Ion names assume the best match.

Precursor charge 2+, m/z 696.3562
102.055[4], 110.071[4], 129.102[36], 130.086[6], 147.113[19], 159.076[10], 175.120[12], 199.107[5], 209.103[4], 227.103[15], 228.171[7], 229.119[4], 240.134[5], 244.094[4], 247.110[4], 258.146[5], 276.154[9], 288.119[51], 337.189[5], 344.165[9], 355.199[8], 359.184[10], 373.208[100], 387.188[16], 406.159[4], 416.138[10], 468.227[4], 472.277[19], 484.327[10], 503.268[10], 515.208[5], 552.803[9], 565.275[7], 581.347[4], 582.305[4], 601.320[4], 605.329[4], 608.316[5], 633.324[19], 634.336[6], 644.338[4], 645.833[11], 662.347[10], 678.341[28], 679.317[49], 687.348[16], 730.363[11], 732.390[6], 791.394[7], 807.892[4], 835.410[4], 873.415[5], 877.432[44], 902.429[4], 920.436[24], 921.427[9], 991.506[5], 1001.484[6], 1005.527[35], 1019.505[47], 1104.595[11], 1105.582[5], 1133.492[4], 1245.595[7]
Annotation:
147.113,y1
276.154,y2
373.208,y3
472.277,y4
601.320,y5
730.363,y6
877.432,y7
1005.527,y8
503.268,y8^2
1104.595,y9
552.803,y9^2
645.833,y11^2
159.076,b2
288.119,b3
387.188,b4
662.347,b6
791.394,b7
920.436,b8
1019.505,b9
1245.595,b11
129.102,y1-H2O
130.086,y1-NH3
258.146,y2-H2O
355.199,y3-H2O
608.316,y10-H2O^2
644.338,b6-H2O
902.429,b8-H2O
991.506,a9
687.348,precursor-H2O^2
199.107,int PE-CO
227.103,int PE
228.171,int VK
229.119,int EV
406.159,int FEE
102.055,imm E
Peptide call: TGEVKFEEVPEK
How sure: 99%
Modified residues: none
Matched intensity: 70%
Backbone bonds with an ion: 11 of 11
Precursor neutral mass: 1390.698 Da
Specificity: one end was not made by the enzyme
Residues whose order the peaks leave open: none

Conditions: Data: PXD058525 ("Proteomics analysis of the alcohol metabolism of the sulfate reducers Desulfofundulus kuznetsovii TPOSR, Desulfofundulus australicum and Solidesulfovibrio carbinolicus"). The sample: organism: Desulfofundulus kuznetsovii; strain: TPOSR; material: cells; genotype: wild type; treatment: electron donor: butanol; dose: 5 mM; medium: sulfate basal medium with cobalt and vitamin B12; time: mid-exponential phase; setting: 55 °C. The protein sample was treated with trypsin for digestion. Spectra from Orbitrap Exploris 480, fragmentation method HCD.